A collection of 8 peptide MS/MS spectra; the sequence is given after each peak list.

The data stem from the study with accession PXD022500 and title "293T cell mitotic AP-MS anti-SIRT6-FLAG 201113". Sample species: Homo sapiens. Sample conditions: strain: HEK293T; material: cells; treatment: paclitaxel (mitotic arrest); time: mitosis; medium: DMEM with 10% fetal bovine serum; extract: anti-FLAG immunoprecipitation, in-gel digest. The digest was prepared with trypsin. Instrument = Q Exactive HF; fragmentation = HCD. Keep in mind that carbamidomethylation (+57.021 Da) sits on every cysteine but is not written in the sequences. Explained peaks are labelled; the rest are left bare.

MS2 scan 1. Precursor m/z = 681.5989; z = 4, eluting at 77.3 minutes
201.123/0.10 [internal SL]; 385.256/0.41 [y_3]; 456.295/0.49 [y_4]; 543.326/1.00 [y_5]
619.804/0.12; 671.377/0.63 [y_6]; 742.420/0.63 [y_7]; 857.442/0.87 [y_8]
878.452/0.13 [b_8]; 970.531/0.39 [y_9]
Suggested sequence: VAGTWYSLAM(ox)AASDISLLDAQSAPLR - 90%
Precursor mass error: +1.1 ppm

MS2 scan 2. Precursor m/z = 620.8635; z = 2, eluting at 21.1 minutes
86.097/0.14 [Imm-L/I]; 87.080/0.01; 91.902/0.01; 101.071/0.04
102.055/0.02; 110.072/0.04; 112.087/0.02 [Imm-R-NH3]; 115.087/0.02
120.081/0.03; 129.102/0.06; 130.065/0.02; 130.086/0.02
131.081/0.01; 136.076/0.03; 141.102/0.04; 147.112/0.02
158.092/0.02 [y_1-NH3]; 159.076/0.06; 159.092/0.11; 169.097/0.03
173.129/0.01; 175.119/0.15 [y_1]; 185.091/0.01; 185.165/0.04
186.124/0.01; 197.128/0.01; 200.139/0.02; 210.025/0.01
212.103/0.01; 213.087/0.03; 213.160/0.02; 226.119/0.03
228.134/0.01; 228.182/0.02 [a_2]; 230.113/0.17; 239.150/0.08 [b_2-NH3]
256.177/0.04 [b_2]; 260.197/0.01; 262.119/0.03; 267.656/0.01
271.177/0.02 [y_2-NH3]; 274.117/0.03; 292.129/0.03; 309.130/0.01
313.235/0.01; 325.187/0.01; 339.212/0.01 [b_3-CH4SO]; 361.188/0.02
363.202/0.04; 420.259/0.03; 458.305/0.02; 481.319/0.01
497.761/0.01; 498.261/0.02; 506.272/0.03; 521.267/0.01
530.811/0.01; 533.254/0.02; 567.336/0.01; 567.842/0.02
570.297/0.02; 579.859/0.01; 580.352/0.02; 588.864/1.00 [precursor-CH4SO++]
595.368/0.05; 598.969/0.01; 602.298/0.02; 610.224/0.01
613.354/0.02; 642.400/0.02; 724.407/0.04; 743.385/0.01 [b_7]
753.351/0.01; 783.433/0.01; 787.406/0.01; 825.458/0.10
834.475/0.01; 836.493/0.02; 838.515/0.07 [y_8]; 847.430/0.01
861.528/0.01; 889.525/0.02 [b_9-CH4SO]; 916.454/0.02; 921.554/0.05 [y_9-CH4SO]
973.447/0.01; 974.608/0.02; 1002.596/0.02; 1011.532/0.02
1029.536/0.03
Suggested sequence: VRM(ox)PVGSPLLR - 99%
Precursor mass error: +0.2 ppm

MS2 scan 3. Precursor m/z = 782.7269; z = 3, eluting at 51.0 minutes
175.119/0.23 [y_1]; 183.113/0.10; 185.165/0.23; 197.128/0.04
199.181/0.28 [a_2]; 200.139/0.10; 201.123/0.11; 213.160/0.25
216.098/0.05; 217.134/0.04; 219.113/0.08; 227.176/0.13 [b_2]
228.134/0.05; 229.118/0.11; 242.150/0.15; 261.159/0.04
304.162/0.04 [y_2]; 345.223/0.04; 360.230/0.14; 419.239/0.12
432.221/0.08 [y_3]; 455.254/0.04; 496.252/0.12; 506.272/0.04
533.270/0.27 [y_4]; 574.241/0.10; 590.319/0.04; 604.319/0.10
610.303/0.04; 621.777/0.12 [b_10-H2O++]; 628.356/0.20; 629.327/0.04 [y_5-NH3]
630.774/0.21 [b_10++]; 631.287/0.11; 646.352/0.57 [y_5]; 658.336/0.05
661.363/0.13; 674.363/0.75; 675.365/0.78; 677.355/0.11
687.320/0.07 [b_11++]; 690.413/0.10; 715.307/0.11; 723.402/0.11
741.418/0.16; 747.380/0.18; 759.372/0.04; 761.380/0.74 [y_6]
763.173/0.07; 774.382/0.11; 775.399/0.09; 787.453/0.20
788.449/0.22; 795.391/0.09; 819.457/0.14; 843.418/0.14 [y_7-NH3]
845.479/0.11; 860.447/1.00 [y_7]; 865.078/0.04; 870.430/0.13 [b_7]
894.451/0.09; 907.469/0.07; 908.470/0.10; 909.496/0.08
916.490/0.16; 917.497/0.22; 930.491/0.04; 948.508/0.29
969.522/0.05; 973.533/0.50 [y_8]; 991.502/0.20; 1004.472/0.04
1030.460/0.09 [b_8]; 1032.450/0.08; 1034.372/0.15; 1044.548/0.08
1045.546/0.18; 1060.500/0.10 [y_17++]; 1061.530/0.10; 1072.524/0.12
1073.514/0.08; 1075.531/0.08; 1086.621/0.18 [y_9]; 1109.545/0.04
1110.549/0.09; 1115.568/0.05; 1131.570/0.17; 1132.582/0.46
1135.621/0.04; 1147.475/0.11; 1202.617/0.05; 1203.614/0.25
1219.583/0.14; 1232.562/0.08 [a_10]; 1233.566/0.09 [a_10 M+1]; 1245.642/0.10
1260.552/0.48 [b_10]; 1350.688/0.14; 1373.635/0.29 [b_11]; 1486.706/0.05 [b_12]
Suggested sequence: LIDQRDECTELIVDLTQER - 99%
Precursor mass error: +2.4 ppm

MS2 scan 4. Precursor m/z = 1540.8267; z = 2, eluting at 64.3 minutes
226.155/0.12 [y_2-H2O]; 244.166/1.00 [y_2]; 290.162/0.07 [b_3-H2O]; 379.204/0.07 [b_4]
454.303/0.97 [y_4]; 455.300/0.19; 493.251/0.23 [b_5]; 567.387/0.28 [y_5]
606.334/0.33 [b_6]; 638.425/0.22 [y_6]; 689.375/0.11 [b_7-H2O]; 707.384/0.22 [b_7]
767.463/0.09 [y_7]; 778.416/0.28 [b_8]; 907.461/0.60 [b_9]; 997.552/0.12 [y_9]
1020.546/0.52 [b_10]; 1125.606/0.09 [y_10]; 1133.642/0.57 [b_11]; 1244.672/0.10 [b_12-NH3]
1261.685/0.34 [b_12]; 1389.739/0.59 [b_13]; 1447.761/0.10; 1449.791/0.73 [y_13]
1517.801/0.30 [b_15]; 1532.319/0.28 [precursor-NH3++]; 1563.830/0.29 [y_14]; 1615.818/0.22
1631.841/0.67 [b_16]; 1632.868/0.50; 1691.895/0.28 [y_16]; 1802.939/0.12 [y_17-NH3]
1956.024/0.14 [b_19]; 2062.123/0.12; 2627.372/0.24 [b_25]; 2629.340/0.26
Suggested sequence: HGLANLTAELLQQGANPNLQTEEALPLPK - 99%
Precursor mass error: +2.8 ppm

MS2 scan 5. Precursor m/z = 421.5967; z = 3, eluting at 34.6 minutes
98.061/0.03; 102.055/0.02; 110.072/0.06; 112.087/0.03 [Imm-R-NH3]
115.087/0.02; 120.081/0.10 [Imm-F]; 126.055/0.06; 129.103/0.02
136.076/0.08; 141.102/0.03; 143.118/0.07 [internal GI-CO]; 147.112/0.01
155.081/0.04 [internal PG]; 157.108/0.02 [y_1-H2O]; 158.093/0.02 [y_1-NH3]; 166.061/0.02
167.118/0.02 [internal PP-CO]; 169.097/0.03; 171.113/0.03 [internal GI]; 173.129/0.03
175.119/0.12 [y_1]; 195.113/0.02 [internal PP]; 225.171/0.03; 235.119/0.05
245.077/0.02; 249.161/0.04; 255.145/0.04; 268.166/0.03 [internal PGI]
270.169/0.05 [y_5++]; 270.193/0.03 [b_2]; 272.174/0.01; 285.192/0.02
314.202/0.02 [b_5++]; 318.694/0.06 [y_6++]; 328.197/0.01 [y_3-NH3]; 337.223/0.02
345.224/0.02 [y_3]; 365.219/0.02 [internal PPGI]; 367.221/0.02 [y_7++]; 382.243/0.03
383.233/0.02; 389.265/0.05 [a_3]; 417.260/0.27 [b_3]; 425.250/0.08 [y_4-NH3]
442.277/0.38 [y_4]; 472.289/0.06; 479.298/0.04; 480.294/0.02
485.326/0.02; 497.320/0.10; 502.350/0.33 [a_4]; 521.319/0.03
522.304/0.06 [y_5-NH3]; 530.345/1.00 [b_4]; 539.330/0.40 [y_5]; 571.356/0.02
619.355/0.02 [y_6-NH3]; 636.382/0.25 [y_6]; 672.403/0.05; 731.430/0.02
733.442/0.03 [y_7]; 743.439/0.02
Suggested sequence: RIFLPPPPGIR - 99%
Precursor mass error: +1.9 ppm

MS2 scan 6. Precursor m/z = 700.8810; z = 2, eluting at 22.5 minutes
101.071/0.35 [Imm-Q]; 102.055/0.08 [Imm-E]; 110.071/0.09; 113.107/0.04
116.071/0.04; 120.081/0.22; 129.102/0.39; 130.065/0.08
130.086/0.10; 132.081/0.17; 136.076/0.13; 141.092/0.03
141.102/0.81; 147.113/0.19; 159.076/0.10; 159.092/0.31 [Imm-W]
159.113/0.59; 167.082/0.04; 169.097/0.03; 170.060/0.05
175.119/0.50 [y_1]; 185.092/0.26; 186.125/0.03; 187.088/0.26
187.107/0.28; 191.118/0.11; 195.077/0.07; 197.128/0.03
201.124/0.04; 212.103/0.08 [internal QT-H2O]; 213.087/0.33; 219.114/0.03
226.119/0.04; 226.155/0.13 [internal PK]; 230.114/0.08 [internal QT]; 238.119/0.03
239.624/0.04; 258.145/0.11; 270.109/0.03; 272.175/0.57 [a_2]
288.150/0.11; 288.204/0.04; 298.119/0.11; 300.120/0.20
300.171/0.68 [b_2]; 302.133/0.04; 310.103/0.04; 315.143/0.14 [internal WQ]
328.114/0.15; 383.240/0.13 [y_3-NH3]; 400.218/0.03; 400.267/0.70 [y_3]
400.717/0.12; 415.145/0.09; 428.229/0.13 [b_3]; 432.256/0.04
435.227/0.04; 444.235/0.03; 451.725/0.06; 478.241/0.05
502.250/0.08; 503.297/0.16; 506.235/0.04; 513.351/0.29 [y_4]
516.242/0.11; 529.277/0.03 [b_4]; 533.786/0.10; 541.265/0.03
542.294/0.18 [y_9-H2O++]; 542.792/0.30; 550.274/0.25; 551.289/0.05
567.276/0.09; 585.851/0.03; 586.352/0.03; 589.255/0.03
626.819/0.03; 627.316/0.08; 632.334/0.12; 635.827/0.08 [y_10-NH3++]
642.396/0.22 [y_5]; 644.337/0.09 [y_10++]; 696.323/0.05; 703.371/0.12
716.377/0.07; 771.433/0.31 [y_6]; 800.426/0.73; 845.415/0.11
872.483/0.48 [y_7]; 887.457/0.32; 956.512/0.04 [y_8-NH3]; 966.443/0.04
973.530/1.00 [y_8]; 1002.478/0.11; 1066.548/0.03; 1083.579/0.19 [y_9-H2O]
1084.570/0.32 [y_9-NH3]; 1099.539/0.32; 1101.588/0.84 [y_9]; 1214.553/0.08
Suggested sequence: LWQTTEEIPKR - 99%
Precursor mass error: +1.1 ppm

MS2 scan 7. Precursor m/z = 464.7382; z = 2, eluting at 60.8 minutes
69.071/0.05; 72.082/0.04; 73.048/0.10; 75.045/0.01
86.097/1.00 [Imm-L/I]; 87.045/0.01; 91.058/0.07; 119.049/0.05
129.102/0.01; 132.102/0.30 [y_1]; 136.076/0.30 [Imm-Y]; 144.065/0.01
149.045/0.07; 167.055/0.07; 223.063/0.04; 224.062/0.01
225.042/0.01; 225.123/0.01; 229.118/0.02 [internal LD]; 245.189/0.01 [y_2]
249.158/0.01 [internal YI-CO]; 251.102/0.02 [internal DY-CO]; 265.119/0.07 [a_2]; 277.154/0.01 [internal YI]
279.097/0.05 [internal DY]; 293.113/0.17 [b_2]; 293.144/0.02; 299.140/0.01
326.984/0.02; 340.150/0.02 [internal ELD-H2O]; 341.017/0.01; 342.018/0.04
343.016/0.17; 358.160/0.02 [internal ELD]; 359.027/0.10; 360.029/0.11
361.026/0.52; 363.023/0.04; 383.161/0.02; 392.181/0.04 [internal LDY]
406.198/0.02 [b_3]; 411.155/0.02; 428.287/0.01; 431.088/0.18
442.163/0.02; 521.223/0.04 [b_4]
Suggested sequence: YELDYIL - 95%
Precursor mass error: +3.1 ppm

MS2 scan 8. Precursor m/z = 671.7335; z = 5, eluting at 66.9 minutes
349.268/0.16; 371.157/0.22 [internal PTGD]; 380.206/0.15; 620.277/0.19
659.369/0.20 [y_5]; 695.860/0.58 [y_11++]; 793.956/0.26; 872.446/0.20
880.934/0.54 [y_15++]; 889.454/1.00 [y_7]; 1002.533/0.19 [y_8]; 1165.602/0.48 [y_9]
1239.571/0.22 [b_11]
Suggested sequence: LAQDDLHIMDSLELPTGDPQYLTELAHYR - 90%
Precursor mass error: +2.2 ppm